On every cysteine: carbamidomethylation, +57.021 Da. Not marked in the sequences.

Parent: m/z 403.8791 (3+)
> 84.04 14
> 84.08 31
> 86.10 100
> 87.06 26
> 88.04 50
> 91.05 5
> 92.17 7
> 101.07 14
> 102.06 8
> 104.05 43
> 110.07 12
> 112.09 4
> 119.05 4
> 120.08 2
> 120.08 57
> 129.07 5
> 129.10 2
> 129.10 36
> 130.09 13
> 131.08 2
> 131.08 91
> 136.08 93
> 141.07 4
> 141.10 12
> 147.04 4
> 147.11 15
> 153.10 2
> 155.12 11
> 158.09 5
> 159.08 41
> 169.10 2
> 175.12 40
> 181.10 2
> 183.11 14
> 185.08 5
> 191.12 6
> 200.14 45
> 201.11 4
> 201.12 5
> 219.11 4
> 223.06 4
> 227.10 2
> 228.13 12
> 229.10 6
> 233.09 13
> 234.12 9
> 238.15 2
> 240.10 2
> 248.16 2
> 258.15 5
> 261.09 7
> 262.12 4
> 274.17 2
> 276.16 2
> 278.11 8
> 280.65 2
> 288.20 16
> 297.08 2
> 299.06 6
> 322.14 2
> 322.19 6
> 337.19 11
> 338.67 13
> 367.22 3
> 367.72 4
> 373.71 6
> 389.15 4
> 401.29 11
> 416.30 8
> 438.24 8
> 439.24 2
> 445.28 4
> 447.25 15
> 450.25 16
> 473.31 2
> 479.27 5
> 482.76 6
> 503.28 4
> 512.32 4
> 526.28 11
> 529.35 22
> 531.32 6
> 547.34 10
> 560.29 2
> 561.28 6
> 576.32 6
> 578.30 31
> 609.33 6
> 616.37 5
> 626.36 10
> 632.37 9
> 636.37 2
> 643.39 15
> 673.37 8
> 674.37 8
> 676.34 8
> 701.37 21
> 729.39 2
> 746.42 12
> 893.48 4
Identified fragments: 86.10 imm. L/I; 131.08 a2; 120.08 imm. F; 88.04 imm. D; 200.14 y3-NH3++; 159.08 b2; 175.12 y1; 84.08 imm. K-NH3; 87.06 imm. N; 288.20 y2; 447.25 y7++; 746.42 y6; 526.28 y9++; 632.37 y5; 416.30 y3; 438.24 y7-H2O++; 373.71 y6++; 482.76 y8++; 531.32 y4; 158.09 y1-NH3; 112.09 imm. R-NH3; 141.07 b2-H2O; 893.48 y7; 729.39 y6-NH3
Candidate: SASAFNTDKLR
Conf.: very strong, 99%
Molecular formula: C51H84N16O18 | Monoisotopic mass: 1208.6149 Da | Bonds covered: 9 of 10 | Protein: Glutamate--tRNA ligase (gltX, B6EJQ3) | Residues: 297-307 | Organism: Aliivibrio salmonicida

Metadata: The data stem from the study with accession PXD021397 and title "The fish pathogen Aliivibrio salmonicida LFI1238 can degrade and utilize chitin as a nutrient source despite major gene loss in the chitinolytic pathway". Taxon: Aliivibrio salmonicida LFI1238. Experimental condition: strain: LFI1238; medium: minimal medium with 1% beta-chitin as sole carbon source; time: mid-exponential phase. For digestion, trypsin was used. Mass spectrometer: Q Exactive. Fragmentation method: HCD.